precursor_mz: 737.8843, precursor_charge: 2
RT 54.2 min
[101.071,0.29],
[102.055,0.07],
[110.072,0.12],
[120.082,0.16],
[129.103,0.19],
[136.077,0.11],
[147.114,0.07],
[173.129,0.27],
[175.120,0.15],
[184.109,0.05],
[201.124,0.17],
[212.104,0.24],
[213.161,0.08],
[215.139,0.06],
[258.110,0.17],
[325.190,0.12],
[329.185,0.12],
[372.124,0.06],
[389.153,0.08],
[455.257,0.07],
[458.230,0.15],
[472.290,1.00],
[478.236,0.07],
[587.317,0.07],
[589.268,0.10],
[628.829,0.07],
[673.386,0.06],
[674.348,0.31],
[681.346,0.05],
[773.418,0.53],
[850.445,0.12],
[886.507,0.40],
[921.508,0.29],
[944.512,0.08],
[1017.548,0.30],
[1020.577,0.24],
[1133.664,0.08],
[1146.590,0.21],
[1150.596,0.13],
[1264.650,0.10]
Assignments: 101.07 -> Q immonium, 102.06 -> E immonium, 173.13 -> a2, 175.12 -> y1, 201.12 -> b2, 213.16 -> int IV, 258.11 -> int QE, 329.19 -> b3, 389.15 -> int QEM, 458.23 -> b4, 472.29 -> y4, 587.32 -> y5, 589.27 -> b5, 628.83 -> y11-H2O^2, 674.35 -> y6, 773.42 -> y7, 886.51 -> y8, 1017.55 -> y9, 1146.59 -> y10
Peptide call: SLQEMIVSDPSLR, very strong
Modifications: none
Theoretical neutral mass: 1473.7497 Da
Mass error: +2.9 ppm
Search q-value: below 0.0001
Protein: Peptide chain release factor 1, mitochondrial (MRF1, P30775)
Location: 107-119
Species: Saccharomyces cerevisiae
Neutral mass: 1473.754 Da
Stretches of unproven order: S1-L2, P10-L12

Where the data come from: Sample from Saccharomyces cerevisiae. Digestion of the proteins employed trypsin. Fragmentation | HCD.